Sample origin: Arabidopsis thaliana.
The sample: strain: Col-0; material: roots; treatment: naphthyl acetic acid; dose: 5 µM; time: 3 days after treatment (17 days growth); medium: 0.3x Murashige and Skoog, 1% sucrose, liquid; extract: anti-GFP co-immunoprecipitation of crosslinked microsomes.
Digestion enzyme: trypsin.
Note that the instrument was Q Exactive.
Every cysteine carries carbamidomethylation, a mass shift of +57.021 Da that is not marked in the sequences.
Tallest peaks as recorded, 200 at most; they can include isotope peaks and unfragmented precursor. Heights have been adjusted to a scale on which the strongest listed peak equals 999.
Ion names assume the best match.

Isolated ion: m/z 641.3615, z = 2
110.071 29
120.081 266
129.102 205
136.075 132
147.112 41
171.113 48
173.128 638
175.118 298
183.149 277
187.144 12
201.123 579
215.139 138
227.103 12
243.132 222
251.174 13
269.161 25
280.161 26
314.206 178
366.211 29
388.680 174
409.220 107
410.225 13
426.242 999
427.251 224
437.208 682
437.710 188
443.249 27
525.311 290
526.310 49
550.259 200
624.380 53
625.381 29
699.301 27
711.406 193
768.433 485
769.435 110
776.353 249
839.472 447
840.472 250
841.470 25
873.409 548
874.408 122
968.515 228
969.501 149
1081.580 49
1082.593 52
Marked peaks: {"175.12": "y1", "426.24": "y4", "525.31": "y5", "624.38": "y6", "711.41": "y7", "768.43": "y8", "839.47": "y9", "968.52": "y10", "201.12": "b2", "314.21": "b3", "443.25": "b4", "409.22": "y4-17", "173.13": "a2", "215.14": "internal LE-28", "243.13": "internal LE", "427.25": "internal ILEA", "410.23": "y4-17 isotope", "526.31": "y5 isotope", "625.38": "y6 isotope", "769.44": "y8 isotope", "840.47": "y9 isotope", "841.47": "y9 2nd isotope"}
First choice: SILEAGSVVPPGR
Reliability: almost certain, 99%
Modifications: none; Elemental formula: C56H96N16O18; Monoisotopic mass: 1280.7089 Da; Cleavages seen: 9 of 12; Neutral mass: 1280.708 Da